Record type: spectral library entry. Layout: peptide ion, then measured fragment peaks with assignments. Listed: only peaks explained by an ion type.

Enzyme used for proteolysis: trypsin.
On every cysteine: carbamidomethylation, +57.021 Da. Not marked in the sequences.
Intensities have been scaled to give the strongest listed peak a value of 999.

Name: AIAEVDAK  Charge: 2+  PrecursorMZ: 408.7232
• 84.080 — 27 K-17 immonium,
• 86.098 — 154 L/I immonium,
• 129.102 — 35 y1-18,
• 130.085 — 20 y1-17,
• 147.116 — 35 y1,
• 157.130 — 460 a2,
• 158.136 — 50 a2 iso1,
• 173.092 — 24 internal AE-28,
• 185.125 — 288 b2,
• 201.085 — 78 internal AE,
• 201.119 — 15 y2-17,
• 215.099 — 20 internal VD,
• 218.146 — 187 y2,
• 256.171 — 35 b3,
• 286.140 — 20 internal VDA,
• 315.163 — 15 y3-18,
• 333.179 — 97 y3,
• 373.203 — 20 y7^2,
• 385.205 — 20 b4,
• 432.241 — 97 y4,
• 543.272 — 20 y5-18,
• 561.287 — 117 y5,
• 614.310 — 24 y6-18,
• 632.325 — 999 y6,
• 633.337 — 333 y6 iso1,
• 634.332 — 54 y6 iso2,
• 745.412 — 24 y7
Conf.: high, 99%

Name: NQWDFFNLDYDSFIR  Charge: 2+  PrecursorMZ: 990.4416
• 87.058 — 192 a1,
• 412.148 — 234 b3-17,
• 435.261 — 175 y3,
• 522.297 — 765 y4,
• 527.174 — 234 b4-17,
• 637.308 — 293 y5,
• 783.375 — 117 y6-17,
• 800.405 — 733 y6,
• 915.423 — 367 y7,
• 1028.500 — 234 y8,
• 1125.521 — 293 y9-17,
• 1142.554 — 999 y9,
• 1289.590 — 600 y10,
• 1436.690 — 175 y11
Conf.: high, 99%